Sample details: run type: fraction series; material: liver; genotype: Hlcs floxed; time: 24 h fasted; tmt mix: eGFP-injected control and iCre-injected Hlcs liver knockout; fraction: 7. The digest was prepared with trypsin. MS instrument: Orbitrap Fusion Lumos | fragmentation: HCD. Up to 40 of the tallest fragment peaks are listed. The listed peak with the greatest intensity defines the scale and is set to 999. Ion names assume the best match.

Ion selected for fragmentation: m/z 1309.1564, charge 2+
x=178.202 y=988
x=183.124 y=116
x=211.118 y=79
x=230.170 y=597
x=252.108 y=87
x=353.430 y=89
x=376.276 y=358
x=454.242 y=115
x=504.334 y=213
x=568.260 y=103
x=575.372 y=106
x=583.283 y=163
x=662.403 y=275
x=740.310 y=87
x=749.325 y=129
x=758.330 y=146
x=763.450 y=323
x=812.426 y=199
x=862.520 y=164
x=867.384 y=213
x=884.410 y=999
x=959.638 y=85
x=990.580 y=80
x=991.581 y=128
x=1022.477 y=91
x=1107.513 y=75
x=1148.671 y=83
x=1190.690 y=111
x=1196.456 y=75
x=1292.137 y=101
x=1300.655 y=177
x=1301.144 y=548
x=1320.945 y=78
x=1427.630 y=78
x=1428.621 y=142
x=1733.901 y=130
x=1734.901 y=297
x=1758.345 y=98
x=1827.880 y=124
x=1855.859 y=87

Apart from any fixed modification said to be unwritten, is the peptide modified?
Yes, a TMT 6/10/11-plex tag on K21.

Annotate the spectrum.
376.276 -> y1, 504.334 -> y2, 575.372 -> y3, 662.403 -> y4, 763.450 -> y5, 862.520 -> y6, 990.580 -> y7, 1190.690 -> y9, 1733.901 -> y13, 454.242 -> b4, 583.283 -> b5, 884.410 -> b8, 568.260 -> b10++, 1427.630 -> b12, 211.118 -> b2-NH3, 867.384 -> b8-NH3, 252.108 -> int. HN, 230.170 -> intact tag

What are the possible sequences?
RAPEEVSDHNYESIQVTSAQK(tmt), probability 0.99

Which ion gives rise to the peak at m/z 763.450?
The ion y5 gives the peak at m/z 763.450; it corresponds to the last 5 residues (TSAQK), charge 1+.

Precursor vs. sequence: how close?
A theoretical m/z of 1309.1564 puts the error at 0.0 ppm.

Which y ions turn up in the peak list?
y1, y2, y3, y4, y5, y6, y7, y9 and y13.

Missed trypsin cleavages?
The missed-cleavage count is 1, with no cut after R1.